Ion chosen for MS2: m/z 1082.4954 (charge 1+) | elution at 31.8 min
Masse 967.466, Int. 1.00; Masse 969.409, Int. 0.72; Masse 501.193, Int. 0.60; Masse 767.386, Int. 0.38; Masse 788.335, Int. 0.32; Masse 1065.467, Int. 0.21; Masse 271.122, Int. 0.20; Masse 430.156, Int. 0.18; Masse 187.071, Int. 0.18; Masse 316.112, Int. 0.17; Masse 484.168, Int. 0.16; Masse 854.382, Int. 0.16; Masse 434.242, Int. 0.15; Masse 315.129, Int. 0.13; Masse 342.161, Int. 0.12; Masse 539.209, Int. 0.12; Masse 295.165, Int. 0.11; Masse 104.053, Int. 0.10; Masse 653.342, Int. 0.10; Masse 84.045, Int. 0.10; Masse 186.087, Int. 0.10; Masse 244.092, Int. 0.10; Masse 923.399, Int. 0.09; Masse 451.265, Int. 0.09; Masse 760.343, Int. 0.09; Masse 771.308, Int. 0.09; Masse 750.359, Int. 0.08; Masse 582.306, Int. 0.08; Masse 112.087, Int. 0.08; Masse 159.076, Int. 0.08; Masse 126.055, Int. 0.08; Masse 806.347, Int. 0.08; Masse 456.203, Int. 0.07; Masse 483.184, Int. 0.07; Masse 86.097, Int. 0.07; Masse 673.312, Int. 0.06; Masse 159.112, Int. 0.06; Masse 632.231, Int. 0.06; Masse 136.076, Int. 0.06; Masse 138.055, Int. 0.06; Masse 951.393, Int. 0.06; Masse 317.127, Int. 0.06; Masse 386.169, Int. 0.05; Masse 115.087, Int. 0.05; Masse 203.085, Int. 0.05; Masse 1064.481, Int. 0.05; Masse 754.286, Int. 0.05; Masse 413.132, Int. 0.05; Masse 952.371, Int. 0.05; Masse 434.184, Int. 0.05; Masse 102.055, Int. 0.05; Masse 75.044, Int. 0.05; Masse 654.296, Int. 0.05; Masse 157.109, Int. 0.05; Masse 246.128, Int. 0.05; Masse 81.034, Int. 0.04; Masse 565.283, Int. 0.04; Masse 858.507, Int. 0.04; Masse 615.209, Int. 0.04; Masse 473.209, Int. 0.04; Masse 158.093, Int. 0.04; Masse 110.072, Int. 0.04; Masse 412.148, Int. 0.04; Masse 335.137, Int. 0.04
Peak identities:
- 295.165: y2 +YI
- 451.265: y3 +R
- 582.306: y4 +M
- 653.342: y5 +A
- 767.386: y6 +N
- 967.466: y8 +AE
- 187.071: b2 +DA
- 316.112: b3 +E
- 430.156: b4 +N
- 501.193: b5 +A
- 632.231: b6 +M
- 788.335: b7 +R
- 951.393: b8 +Y
- 565.283: y4-NH3
- 750.359: y6-NH3
- 412.148: b4-H2O
- 413.132: b4-NH3
- 483.184: b5-H2O
- 484.168: b5-NH3
- 615.209: b6-NH3
- 771.308: b7-NH3
- 159.076: a2
- 760.343: a7
- 923.399: a8
- 1064.481: p-H2O
- 1065.467: p-NH3
- 158.093: int. NA-CO
- 186.087: int. NA
- 203.085: int. AM
- 244.092: int. EN
- 315.129: int. AEN
- 317.127: int. NAM
- 386.169: int. AENA
- 84.045: immonium E-H2O
- 86.097: immonium L/I
- 102.055: immonium E
- 104.053: immonium M
- 112.087: immonium R-NH3
- 136.076: immonium Y
ID: DAENAMRYI
Chance of being right: 99%
Elemental formula: C45H71N13O16S | Theoretical neutral mass: 1081.4862 Da | Precursor error: +1.7 ppm | Backbone bonds with an ion: 8 of 8 | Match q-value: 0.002 | Species: Homo sapiens | Precursor neutral mass: 1081.488 Da

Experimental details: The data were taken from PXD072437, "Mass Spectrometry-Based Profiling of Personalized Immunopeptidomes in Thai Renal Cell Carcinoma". Species: Homo sapiens. Recorded for this sample: material: kidney tumour tissue; clinical group: renal cell carcinoma; extract: HLA class I immunopeptides (W6/32 immunoprecipitation); fraction: 3. Digestion: none; peptides measured without protease treatment. Analysis was carried out on Q Exactive HF.